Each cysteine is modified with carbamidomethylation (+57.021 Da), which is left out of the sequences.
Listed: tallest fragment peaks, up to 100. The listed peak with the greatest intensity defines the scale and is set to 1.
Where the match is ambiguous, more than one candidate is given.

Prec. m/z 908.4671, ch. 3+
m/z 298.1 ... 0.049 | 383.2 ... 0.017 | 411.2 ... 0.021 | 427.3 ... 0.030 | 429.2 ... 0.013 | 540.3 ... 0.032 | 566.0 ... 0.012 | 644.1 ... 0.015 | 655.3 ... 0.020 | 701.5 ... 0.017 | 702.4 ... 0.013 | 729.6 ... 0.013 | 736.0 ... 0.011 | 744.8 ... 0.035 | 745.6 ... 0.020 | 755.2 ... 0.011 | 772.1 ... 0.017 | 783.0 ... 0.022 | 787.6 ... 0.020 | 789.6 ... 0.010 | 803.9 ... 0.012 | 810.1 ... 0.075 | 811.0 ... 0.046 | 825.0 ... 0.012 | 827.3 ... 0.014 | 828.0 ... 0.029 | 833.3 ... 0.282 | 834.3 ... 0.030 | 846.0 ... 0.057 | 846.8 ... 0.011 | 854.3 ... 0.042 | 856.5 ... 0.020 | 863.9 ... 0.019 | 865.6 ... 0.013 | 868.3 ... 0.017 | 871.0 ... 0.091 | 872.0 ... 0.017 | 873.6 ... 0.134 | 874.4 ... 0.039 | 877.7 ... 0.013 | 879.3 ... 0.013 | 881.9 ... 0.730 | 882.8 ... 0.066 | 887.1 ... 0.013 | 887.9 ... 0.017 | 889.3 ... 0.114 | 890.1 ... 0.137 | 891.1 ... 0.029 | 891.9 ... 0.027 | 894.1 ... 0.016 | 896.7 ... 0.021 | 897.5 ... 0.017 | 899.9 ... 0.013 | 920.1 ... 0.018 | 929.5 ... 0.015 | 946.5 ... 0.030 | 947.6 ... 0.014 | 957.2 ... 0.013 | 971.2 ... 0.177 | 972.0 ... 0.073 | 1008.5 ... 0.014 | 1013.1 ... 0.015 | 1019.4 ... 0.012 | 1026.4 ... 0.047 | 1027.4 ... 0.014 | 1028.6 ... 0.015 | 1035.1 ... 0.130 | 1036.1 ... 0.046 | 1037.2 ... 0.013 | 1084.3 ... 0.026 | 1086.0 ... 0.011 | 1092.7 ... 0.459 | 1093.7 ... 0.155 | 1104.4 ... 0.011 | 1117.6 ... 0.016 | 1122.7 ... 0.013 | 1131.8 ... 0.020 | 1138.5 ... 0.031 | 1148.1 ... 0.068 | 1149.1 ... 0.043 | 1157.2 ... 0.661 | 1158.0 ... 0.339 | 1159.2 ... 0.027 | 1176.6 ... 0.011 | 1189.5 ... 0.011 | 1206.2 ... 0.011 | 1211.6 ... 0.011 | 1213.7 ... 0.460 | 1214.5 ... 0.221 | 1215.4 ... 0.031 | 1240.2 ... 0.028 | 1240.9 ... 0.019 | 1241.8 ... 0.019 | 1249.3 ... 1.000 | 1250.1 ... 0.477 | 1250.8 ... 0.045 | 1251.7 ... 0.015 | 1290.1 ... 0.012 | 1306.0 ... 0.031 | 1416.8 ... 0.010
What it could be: {"ILALEDQYSAMSDEELKNQTALLK": "99%"}
Modified residues: none
Mass error: +2.2 ppm
Bonds covered: 10 of 23
From protein: Protein translocase subunit SecA (secA, A0ABT5UN56)
Protein positions: 25-48
Observed mass: 2722.379 Da
Labelled peaks: 298.1 is b3, 411.2 is b4, 540.3 is b5, 744.8 is y13(2+), 833.3 is y22(3+), 846.0 is y15(2+), 871.0 is y23(3+), 889.3 is y16(2+), 946.5 is b8, 947.6 is b8 isotope, 971.2 is y17(2+), 1035.1 is y18(2+), 1092.7 is y19(2+), 1148.1 is y20-H2O(2+), 1157.2 is y20(2+), 1213.7 is y21(2+), 1240.2 is y22-H2O(2+), 1249.3 is y22(2+)

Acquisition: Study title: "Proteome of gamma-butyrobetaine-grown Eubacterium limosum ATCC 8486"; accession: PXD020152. The sample material stems from Eubacterium limosum. Sample details: strain: ATCC 8486; genome: CP019962.1; material: cells; treatment: gamma-butyrobetaine as growth substrate; dose: 50 mM; medium: defined anaerobic low salt medium. The proteins had been digested by trypsin. Spectrometer: Orbitrap Fusion. Expect fragment mass errors of up to 0.5 m/z.